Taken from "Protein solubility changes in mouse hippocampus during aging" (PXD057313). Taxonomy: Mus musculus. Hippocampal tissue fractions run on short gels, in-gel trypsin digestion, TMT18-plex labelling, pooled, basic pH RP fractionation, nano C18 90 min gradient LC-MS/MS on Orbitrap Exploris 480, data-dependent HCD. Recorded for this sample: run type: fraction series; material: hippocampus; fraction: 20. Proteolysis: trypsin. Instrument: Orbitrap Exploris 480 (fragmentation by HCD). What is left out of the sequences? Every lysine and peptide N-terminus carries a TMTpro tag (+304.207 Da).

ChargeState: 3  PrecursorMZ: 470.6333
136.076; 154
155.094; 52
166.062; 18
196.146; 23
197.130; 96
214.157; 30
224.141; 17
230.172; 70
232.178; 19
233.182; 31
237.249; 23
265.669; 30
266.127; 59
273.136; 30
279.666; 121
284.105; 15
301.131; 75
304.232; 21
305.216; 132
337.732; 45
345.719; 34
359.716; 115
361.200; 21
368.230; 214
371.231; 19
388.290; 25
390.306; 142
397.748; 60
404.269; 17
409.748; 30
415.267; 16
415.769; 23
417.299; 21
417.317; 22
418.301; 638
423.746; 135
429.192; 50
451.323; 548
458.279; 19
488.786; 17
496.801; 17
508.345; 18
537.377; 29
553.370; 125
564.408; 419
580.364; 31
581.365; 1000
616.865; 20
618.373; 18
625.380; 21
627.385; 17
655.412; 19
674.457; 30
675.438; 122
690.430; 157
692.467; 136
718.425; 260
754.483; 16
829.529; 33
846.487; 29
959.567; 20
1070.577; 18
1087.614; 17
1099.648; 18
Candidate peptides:
- LYHALGK: 85%
Molecular formula: C54[13C]14H110N12[15N]4O15
Theoretical neutral mass: 1408.8688 Da
Precursor error: +6.6 ppm
Bond coverage: 5 of 6
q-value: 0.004
Precursor neutral mass: 1408.878 Da
Peak annotations: 451.323 y1 +K | 508.345 y2 +G | 692.467 y4 +AL | 829.529 y5 +H | 415.267 y5²⁺ | 496.801 y6²⁺ +Y | 418.301 b1 +L | 581.365 b2 +Y | 718.425 b3 +H | 359.716 b3²⁺ | 959.567 b6 +ALG | 674.457 y4-H2O | 675.438 y4-NH3 | 390.306 a1 | 553.370 a2 | 690.430 a3 | 273.136 YH-CO internal | 301.131 YH internal | 136.076 imm Y | 305.216 cleaved tag